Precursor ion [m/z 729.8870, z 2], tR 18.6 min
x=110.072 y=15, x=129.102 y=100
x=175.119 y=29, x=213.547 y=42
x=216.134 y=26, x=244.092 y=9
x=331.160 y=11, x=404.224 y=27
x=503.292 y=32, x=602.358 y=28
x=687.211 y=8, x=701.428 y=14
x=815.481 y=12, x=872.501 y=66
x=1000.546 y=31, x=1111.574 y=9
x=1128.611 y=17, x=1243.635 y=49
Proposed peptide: SKDQQGNVVVTGAR
Confidence in the match: 99%
Calculated monoisotopic mass: 1457.7587 Da | Bonds covered: 9 of 13 | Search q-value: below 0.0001 | Protein's organism: Dreissena polymorpha
Fragment assignments:
ion	m/z
y1	175.119
b2	216.134
internal DQ	244.092
b3	331.160
y4	404.224
y5	503.292
y6	602.358
y7	701.428
y9	872.501
y10	1000.546
y11-NH3	1111.574
y11	1128.611
y12	1243.635

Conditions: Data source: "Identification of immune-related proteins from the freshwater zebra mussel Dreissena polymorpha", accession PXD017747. The sample analysed here came from Dreissena polymorpha. Proteins were digested with trypsin. Data acquired on Q Exactive HF.